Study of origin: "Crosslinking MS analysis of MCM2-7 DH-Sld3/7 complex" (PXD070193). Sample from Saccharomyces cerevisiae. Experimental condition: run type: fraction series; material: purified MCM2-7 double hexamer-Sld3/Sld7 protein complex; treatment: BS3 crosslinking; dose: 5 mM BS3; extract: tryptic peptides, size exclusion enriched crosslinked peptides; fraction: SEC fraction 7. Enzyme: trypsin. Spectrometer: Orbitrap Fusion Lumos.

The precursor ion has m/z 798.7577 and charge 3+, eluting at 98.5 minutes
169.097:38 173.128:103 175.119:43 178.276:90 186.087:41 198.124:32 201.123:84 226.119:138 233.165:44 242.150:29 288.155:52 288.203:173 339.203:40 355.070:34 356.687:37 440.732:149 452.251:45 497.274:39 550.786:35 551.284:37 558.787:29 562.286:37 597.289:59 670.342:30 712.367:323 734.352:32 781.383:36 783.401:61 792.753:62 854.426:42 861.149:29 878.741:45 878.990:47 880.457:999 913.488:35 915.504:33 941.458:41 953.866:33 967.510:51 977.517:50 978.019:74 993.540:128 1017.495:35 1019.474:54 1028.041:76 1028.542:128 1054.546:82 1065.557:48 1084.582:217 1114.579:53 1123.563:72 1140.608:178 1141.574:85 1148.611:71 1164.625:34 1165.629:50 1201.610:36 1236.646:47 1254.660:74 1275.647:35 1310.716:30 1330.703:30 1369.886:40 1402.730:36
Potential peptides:
  SLSPGDIVDVTGIFLPAPYTGFK (confidence 0.99)
Mods: none; Bonds covered: 11 of 22; Protein's organism: Saccharomyces cerevisiae; Observed mass: 2393.251 Da; Residues the ladder does not order: S1-L2, P4-I7, V8-T11, P18-Y19, T20-K23
Peak assignments: 169.097 int(PA) | 173.128 a2 | 201.123 b2 | 288.155 b3 | 356.687 y6++ | 440.732 y8++ | 452.251 y4 | 497.274 y9++ | 597.289 int(PGDIVD) | 670.342 b7 | 712.367 y6 | 783.401 y7 | 792.753 p-H2O+++ | 880.457 y8 | 993.540 y9 | 1123.563 b12-H2O | 1140.608 y10 | 1141.574 b12 | 1236.646 b13-H2O | 1254.660 b13 | 1310.716 y12